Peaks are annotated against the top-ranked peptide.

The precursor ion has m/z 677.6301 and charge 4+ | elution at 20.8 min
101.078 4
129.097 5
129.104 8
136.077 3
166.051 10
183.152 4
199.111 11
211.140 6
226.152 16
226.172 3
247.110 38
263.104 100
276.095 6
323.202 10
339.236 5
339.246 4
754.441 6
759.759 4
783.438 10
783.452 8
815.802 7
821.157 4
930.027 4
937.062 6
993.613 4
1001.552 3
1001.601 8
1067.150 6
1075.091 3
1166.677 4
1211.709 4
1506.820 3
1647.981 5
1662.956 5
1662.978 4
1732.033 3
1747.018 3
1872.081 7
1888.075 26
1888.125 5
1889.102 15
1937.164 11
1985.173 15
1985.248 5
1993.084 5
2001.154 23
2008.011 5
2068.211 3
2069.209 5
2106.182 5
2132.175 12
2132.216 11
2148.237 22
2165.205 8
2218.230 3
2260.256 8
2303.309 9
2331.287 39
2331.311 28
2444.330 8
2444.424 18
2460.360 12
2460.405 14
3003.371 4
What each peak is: Y immonium at 136.077 | b(2) at 263.104 | y(12)^2+ at 783.452 | y(21)^3+ at 815.802 | y(16)^2+ at 1001.601 | y(13) at 1662.956 | y(15)-17 at 1872.081 | y(15) at 1889.102 | y(16)-17 at 1985.173
Putative peptide: FDDGGLTLLIPYLLGRKRRWSKC (weak)
Measured neutral mass: 2706.491 Da

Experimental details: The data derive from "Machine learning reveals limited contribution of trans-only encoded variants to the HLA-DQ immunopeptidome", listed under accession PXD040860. Organism: Homo sapiens. Sample conditions: run type: fraction series; strain: IHW09093; material: HLA-homozygous B lymphoblastoid cells; medium: RPMI with 15% fetal bovine serum and sodium pyruvate; extract: HLA-DQ-bound peptides (SPVL3 antibody affinity eluate); fraction: RP-HPLC fraction 26. Enzyme: none (no digestion step). Measurements were performed with TripleTOF 5600 as the instrument.